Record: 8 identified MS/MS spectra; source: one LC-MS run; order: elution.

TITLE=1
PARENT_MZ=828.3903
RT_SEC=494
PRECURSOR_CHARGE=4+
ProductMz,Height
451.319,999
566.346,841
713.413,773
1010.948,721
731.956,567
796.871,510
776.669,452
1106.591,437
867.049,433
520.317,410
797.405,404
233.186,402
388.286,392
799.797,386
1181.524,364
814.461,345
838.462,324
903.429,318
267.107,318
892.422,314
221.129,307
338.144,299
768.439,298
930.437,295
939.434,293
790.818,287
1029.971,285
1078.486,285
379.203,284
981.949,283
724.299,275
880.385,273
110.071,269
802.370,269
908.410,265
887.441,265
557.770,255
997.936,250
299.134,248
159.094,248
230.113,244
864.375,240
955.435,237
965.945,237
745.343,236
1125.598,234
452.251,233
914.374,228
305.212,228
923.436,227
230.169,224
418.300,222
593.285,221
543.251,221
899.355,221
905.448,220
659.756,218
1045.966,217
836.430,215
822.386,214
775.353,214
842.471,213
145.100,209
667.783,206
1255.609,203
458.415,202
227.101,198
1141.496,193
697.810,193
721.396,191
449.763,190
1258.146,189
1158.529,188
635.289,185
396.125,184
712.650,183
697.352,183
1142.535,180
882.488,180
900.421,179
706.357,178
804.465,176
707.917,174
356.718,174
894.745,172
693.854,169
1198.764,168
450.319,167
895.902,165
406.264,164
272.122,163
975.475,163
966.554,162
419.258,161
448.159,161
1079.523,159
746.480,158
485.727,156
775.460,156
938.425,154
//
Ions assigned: y1 +K[TMTpro] (451.319), y2 +D (566.346), y3 +F (713.413), y4 +T (814.461), b1 +[TMTpro]-M[Oxidation] (452.251), b4 +WFD (900.421), b7 +NQI (1255.609), b10++ +HEA (796.871), b13++ +DTT (955.435), b16++ +EDQ (1141.496), b3-CH4SO (721.396), b12-H2O++ (895.902), b14-H2O++ (1010.948), int. GAT (230.113), int. HEA (338.144), immonium H (110.071), immonium W (159.094), cleaved tag (305.212)
Likeliest peptide: [TMTpro]-M[Oxidation]WFDNQIHEADTTEDQSGATFDK[TMTpro] (prob. 99%)
Modified residues: a TMTpro tag on the N-terminus, oxidation on M1 and a TMTpro tag on K23
Theoretical neutral mass: 3309.5381 Da
Species: Homo sapiens
Termini: one end was not made by the enzyme

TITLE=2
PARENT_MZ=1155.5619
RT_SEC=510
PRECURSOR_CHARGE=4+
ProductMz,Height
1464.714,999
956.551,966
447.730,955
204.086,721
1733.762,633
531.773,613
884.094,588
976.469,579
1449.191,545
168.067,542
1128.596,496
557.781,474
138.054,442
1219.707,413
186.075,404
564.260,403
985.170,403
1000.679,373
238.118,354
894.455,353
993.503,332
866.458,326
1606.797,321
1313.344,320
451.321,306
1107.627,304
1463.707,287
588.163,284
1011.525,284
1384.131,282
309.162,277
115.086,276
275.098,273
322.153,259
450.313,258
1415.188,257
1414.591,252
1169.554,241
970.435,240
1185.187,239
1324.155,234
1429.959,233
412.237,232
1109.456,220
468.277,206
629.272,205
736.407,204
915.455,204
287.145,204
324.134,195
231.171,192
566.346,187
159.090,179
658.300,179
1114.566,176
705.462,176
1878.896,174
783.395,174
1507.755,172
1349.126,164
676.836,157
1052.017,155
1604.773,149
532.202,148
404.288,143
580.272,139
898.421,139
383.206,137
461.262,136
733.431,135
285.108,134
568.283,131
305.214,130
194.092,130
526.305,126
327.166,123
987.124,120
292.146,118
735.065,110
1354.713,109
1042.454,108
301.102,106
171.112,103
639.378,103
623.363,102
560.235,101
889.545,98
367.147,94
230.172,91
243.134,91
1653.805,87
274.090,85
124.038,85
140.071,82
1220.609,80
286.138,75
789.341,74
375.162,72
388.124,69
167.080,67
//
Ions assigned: y1 +K[TMTpro] (451.321), y2 +D (566.346), y3 +G (623.363), y21+++ (976.469), y24++ +TPS (1606.797), b1 +[TMTpro]-Y (468.277), b5 (894.455), b9 (1220.609), b11 +WT (1507.755), b12 +P (1604.773), a5 (866.458), immonium W (159.090), cleaved tag (305.214)
Likeliest peptide: [TMTpro]-YPAEEPASAWTPSPPPVTTSSSK[TMTpro]DEEEEEEEGDK[TMTpro] as its M+1 isotope (prob. 90%)
Modified residues: a TMTpro tag on the N-terminus, a TMTpro tag on K23 and a TMTpro tag on K34
Theoretical neutral mass: 4617.2228 Da
Species: Homo sapiens

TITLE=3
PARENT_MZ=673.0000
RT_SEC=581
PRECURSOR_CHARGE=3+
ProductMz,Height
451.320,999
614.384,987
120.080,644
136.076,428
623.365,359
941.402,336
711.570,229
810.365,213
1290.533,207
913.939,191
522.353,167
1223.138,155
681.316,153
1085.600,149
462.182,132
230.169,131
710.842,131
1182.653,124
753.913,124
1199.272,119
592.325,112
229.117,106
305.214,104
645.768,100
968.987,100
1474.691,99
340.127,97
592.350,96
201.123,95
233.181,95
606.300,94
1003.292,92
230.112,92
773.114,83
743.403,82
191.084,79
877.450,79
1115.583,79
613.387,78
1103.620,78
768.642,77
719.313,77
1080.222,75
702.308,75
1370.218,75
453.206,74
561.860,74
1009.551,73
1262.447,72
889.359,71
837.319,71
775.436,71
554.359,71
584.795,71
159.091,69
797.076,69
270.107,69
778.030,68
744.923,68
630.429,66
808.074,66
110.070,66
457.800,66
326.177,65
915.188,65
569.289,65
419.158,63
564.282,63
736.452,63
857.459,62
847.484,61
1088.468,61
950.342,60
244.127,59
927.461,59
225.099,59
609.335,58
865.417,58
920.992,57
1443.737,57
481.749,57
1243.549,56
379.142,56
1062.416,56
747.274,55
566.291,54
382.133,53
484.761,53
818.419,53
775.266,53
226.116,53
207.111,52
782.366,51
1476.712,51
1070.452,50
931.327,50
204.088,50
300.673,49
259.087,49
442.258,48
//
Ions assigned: y1 +K[TMTpro] (451.320), y2 +Y (614.384), b2 +DL (229.117), b5 +ISH (566.291), b6 +D (681.316), b7 +E (810.365), b8 +M (941.402), b9 +F (1088.468), b11 +SD (1290.533), b11++ (645.768), b12++ +I (702.308), b9-H2O (1070.452), a2 (201.123), a7 (782.366), int. SHD (340.127), int. HDE (382.133), int. ISHD (453.206), immonium H (110.070), immonium F (120.080), immonium Y (136.076), cleaved tag (305.214)
Likeliest peptide: DLISHDEMFSDIYK[TMTpro] (prob. 99%)
Modified residues: a TMTpro tag on K14
Theoretical neutral mass: 2015.9835 Da
Species: Homo sapiens

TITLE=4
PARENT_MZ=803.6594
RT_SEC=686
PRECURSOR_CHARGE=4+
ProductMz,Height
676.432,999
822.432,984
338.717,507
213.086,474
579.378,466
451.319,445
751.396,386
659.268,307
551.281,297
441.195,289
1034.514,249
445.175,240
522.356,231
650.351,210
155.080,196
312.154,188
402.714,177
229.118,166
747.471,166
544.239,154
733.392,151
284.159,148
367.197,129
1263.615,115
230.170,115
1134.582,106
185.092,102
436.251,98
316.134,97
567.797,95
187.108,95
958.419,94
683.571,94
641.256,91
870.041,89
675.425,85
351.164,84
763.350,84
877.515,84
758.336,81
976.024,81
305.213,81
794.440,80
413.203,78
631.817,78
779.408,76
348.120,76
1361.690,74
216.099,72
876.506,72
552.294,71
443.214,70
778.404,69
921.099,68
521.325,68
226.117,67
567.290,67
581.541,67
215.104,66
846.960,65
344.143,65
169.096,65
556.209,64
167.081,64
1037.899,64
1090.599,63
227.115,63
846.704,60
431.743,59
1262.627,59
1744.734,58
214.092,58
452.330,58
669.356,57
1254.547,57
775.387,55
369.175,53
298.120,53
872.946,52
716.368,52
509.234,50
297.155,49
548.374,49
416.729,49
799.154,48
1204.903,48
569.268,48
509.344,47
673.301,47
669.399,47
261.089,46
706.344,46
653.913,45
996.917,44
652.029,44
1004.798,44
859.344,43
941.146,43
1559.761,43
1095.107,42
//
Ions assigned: y1 +K[TMTpro] (451.319), y2 +A (522.356), y3 +G (579.378), y4 +P (676.432), y4++ (338.717), y5 +A (747.471), y6 +E (876.506), y8 +DV (1090.599), b1 +[TMTpro]-M (436.251), b2 +D (551.281), b3 +V (650.351), b4 +T (751.396), b5 +A (822.432), b7 +PD (1034.514), b9 +VE (1262.627), b10 +V (1361.690), y11-H2O++ (716.368), y14-NH3++ (872.946), b4-H2O (733.392), b12-NH3 (1559.761), a5 (794.440), int. PG (155.080), int. PS-H2O (167.081), int. AP (169.096), int. PS (185.092), int. VS (187.108), int. PD (213.086), int. DV (215.104), int. SQ (216.099), int. QP (226.117), int. VE (229.118), int. ME (261.089), int. APGA (297.155), int. PSM-H2O (298.120), int. PDV (312.154), int. PSM (316.134), int. DVE (344.143), int. SME (348.120), int. PDVE (441.195), int. DVEV (443.214), int. PSME (445.175), int. PSMEV (544.239), int. PSMEVD (659.268), cleaved tag (305.213), y6 iso1 (877.515)
Likeliest peptide: [TMTpro]-MDVTAPDVEVSQPSMEVDVEAPGAK[TMTpro] as its M+2 isotope (prob. 99%)
Modified residues: a TMTpro tag on the N-terminus and a TMTpro tag on K25
Theoretical neutral mass: 3208.6129 Da
Species: Homo sapiens

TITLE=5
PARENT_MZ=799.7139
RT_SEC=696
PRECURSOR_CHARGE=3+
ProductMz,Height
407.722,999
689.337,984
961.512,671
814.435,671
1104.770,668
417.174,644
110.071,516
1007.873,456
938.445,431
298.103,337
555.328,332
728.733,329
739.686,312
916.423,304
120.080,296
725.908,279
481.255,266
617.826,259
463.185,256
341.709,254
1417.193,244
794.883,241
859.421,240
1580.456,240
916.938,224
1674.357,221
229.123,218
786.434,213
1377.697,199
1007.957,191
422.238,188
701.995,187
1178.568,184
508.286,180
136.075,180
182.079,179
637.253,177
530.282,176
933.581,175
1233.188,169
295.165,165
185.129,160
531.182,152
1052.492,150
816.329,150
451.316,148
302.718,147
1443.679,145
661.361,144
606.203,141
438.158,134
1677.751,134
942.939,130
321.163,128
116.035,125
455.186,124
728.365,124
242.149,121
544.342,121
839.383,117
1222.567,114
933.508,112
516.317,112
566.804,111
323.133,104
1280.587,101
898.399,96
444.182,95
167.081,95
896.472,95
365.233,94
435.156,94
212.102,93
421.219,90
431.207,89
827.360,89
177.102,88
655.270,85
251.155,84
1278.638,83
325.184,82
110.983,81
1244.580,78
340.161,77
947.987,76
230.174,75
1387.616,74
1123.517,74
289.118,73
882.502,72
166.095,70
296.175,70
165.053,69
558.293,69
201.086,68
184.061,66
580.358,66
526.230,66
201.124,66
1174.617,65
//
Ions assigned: y1 +Y (182.079), y2 +L (295.165), b5 (814.435), b5++ (407.722), b6 +F (961.512), b6++ (481.255), b8++ +PG (558.293), b10 +FD (1377.697), b10++ (689.337), b12++ +PN (794.883), b14++ +QD (916.423), b3-H2O (544.342), b15-H2O++ (942.939), b16-NH3++ (1007.957), a6 (933.508), int. PNQ (340.161), int. DFPG (417.174), int. DPNQ (455.186), int. PNQDAE (655.270), immonium H (110.071), immonium F (120.080), immonium Y (136.075)
Likeliest peptide: [TMTpro]-GSIHDFPGFDPNQDAEALY (prob. 90%)
Modified residues: a TMTpro tag on the N-terminus
Theoretical neutral mass: 2396.1245 Da
Species: Homo sapiens
Termini: one end was not made by the enzyme

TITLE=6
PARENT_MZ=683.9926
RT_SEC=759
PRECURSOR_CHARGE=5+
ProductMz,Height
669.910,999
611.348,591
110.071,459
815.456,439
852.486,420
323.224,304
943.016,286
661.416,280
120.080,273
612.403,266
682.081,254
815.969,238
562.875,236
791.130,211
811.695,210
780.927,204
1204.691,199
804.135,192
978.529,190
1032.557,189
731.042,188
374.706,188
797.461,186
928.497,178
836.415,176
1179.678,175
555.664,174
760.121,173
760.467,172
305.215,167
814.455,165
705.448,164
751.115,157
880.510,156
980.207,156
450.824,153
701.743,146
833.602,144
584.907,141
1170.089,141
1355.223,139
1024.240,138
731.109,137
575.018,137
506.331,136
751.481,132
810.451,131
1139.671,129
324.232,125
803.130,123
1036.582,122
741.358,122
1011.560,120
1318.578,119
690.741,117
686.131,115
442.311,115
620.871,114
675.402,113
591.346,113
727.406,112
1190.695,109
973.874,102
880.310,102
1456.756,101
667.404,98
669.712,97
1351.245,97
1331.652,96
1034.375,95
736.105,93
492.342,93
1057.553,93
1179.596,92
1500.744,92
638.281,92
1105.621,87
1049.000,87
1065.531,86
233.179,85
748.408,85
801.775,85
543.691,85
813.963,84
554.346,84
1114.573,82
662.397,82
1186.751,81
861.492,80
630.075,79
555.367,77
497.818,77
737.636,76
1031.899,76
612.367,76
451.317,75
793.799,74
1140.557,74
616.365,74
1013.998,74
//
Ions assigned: y1 +K[TMTpro] (451.317), y2 +C[Carbamidomethyl] (611.348), y3 +H (748.408), y3++ (374.706), y4 +L (861.492), y9 (1500.744), b5++ (442.311), b6++ +Q (506.331), b7++ +L (562.875), b8++ +V (612.403), b13+++ (682.081), b15++ +YA (1139.671), b15+++ (760.121), b16+++ +E (803.130), b6-NH3++ (497.818), immonium H (110.071), immonium F (120.080), cleaved tag (305.215)
Likeliest peptide: [TMTpro]-RPLVLQLVTSK[TMTpro]AEYAEFLHC[Carbamidomethyl]K[TMTpro] as its M+1 isotope (prob. 90%)
Modified residues: a TMTpro tag on the N-terminus, a TMTpro tag on K11, carbamidomethylation on C20 and a TMTpro tag on K21
Theoretical neutral mass: 3413.9679 Da
Species: Homo sapiens

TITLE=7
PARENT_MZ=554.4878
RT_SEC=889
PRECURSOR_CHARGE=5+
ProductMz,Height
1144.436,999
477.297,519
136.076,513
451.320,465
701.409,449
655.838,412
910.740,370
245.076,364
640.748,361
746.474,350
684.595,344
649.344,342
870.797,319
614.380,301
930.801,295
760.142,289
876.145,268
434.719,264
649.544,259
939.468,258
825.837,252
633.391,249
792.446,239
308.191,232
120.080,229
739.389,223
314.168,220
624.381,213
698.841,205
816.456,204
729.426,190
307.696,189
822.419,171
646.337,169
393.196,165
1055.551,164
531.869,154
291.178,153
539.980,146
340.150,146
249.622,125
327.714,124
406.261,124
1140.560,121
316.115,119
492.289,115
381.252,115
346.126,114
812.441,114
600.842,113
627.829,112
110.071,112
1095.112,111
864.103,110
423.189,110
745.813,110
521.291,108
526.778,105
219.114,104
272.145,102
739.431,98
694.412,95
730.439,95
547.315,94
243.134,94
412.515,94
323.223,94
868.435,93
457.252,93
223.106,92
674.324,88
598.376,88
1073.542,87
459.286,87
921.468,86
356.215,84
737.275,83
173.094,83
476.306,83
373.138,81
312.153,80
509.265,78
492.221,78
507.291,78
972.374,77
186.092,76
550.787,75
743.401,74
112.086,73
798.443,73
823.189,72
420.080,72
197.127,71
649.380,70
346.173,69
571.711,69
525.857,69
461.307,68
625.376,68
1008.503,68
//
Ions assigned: y1 +K[TMTpro] (451.320), y2 +Y (614.380), y2++ (307.696), y3 +S (701.409), y6 +NEE (1073.542), b1 +[TMTpro]-T (406.261), b2 +A (477.297), b4 +FD (739.389), b5 +E (868.435), b6 +A (939.468), y4-H2O (812.441), y6-H2O (1055.551), b2-H2O (459.286), b6-H2O (921.468), int. EAI (314.168), int. DEA (316.115), int. EES (346.126), immonium F (120.080), immonium Y (136.076)
Likeliest peptide: [TMTpro]-TAFDEAIAELDTLNEESYK[TMTpro] as its M+1 isotope (prob. 99%)
Modified residues: a TMTpro tag on the N-terminus and a TMTpro tag on K19
Theoretical neutral mass: 2766.4097 Da
Species: Homo sapiens

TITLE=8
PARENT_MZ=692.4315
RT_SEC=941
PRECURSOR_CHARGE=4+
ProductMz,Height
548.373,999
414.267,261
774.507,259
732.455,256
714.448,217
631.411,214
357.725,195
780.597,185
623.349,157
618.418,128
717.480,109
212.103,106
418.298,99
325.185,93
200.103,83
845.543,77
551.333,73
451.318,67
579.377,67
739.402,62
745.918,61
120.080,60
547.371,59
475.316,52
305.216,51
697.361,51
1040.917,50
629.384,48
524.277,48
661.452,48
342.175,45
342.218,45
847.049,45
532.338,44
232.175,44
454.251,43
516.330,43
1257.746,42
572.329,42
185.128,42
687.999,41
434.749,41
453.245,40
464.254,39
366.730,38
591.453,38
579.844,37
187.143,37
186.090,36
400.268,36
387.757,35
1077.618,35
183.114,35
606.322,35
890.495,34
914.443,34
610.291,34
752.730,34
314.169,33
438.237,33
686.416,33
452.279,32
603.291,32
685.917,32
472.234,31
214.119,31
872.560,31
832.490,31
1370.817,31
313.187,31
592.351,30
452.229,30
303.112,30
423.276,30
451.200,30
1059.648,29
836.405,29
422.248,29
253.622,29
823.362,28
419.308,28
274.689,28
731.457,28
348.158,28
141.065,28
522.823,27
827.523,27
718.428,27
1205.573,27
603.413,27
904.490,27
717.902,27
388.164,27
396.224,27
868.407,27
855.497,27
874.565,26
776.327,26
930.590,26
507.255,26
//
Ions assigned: y1 +K[TMTpro] (451.318), y2 +P (548.373), y2++ (274.689), y3 +L (661.452), b1 +[TMTpro]-L (418.298), b2 +G (475.316), b3 +G (532.338), b4 +V (631.411), b5 +T (732.455), b6 +I (845.543), b11 (1257.746), b12 +L (1370.817), y18-H2O++ (1059.648), b5-H2O (714.448), b6-H2O (827.523), a4 (603.413), int. GGV (214.119), int. IAQ (313.187), int. LPN (325.185), int. QGGV (342.175), int. PNIQ (453.245), int. PNIQA (524.277), int. PNIQAV (623.349), cleaved tag (305.216)
Likeliest peptide: [TMTpro]-LGGVTIAQGGVLPNIQAVLLPK[TMTpro] (prob. 99%)
Modified residues: a TMTpro tag on the N-terminus and a TMTpro tag on K22
Theoretical neutral mass: 2765.7028 Da
Termini: one end was not made by the enzyme

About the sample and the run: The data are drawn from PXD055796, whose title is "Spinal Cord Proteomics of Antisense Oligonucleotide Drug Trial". The sample was taken from Homo sapiens. Digestion of the proteins employed trypsin. How were the spectra acquired? On Orbitrap Astral, using HCD.